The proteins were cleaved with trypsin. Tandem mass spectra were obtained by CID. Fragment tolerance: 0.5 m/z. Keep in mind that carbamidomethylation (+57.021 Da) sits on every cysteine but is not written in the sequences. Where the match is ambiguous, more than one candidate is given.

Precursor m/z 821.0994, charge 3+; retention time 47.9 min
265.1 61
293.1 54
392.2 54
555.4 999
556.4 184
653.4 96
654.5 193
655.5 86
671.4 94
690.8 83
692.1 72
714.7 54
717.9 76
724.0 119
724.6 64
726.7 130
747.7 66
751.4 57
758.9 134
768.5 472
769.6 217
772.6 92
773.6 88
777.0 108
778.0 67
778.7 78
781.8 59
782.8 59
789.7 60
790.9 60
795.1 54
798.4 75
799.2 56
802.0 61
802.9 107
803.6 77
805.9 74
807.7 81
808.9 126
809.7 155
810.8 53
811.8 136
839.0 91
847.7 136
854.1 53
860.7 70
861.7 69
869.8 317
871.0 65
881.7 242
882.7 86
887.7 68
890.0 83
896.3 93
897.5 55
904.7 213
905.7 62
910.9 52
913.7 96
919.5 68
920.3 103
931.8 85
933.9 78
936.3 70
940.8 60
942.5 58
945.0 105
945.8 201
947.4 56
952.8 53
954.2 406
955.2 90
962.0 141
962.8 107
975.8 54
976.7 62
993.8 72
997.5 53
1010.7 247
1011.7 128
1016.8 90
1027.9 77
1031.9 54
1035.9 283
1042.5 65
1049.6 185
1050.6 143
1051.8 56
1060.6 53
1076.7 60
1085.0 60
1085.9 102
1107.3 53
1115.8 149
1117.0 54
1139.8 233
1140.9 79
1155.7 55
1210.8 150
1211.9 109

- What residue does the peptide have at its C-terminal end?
  The residue is arginine (R).

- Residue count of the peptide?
  Peptide length = 23 residues.

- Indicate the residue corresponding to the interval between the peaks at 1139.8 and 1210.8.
  The observed gap, 71.0, agrees with the residue mass of alanine (A), 71.0.

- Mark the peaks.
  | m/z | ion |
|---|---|
| 555.4 | y5 |
| 654.5 | y6 |
| 768.5 | y7 |
| 881.7 | y8 |
| 1010.7 | y9 |
| 1139.8 | y10 |
| 1210.8 | y11 |
| 869.8 | y17^2+ |
| 962.0 | y19^2+ |
| 1035.9 | y20^2+ |
| 847.7 | b16^2+ |
| 904.7 | b17^2+ |
| 954.2 | b18^2+ |
| 1115.8 | b21^2+ |
| 726.7 | b14^2+ or y13^2+ |
| 556.4 | y5 isotope |
| 655.5 | y6 isotope |
| 769.6 | y7 isotope |
| 882.7 | y8 isotope |
| 1011.7 | y9 isotope |
| 1140.9 | y10 isotope |
| 1211.9 | y11 isotope |

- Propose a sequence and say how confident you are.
  EYVFGKGGGDKLAEELNVPLLGR, probability 99%

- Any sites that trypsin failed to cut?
  2, on the C-terminal side of K6 and K11.

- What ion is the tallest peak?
  m/z 555.4 is labelled y5, which refers to the last 5 residues (PLLGR), charge 1+.

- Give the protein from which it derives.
  Iron-sulfur cluster carrier protein (salA, P50863), residues 287 to 309.

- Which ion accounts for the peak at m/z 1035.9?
  m/z 1035.9 is due to y20^2+, that is, the last 20 residues (FGKGGGDKLAEELNVPLLGR), charge 2+.